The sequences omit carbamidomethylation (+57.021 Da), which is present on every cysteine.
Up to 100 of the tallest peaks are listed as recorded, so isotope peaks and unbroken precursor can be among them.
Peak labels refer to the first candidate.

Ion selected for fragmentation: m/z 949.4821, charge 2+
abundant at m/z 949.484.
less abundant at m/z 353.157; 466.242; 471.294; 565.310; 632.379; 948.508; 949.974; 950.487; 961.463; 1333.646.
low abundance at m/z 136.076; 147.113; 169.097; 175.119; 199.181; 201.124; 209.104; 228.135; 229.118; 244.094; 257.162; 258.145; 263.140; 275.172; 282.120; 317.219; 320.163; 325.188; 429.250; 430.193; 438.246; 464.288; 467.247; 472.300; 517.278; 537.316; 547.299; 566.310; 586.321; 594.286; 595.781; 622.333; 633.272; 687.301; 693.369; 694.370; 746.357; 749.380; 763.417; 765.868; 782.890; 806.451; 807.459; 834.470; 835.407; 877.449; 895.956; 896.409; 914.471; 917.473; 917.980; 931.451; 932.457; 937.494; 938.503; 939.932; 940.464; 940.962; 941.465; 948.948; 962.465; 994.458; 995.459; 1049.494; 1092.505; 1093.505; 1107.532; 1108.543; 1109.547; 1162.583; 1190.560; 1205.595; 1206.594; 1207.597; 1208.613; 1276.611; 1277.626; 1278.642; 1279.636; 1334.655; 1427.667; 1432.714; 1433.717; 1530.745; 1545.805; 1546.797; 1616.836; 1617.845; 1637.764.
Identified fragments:
y(1) +K 147.113
y(2) +Q 275.172
y(4) +PV 471.294
y(5) +D 586.321
y(6) +Y 749.380
y(8) +PD 961.463
y(9) +M 1092.505
y(10) +L 1205.595
y(12) +GA 1333.646
y(13) +V 1432.714
y(14) +L 1545.805
y(15) +A 1616.836
y(16)++ +H 877.449
b(3) +SGH 282.120
b(4) +A 353.157
b(5) +L 466.242
b(6) +V 565.310
b(7) +G 622.333
b(8) +A 693.369
b(9) +L 806.451
b(10) +M 937.494
b(14) 1427.667
y(2)-H2O 257.162
y(2)-NH3 258.145
b(6)-H2O 547.299
a(5) 438.246
a(6) 537.316
precursor++ 949.484
HA internal 209.104
VQ internal 228.135
PVQ internal 325.188
PDYDPV internal 687.301
immonium Y 136.076
b(5) iso1 467.247
y(4) iso1 472.300
b(6) iso1 566.310
b(8) iso1 694.370
b(9) iso1 807.459
b(10) iso1 938.503
y(8) iso1 962.465
y(9) iso1 1093.505
y(10) iso1 1206.594
y(10) iso2 1207.597
y(12) iso1 1334.655
y(13) iso1 1433.717
y(14) iso1 1546.797
y(15) iso1 1617.845
Putative peptide: SGHALVGALMPDYDPVQK
Match confidence: 0.99
Not ruled out: none found
Elemental formula: C84H132N22O26S
Monoisotopic mass: 1896.9404 Da
Precursor error: +4.9 ppm
Neutral mass: 1896.950 Da
Stretches of unproven order: S1-G2, P11-D12, P15-V16

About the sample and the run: enzyme=trypsin. Fragmentation: HCD; instrument: Q Exactive.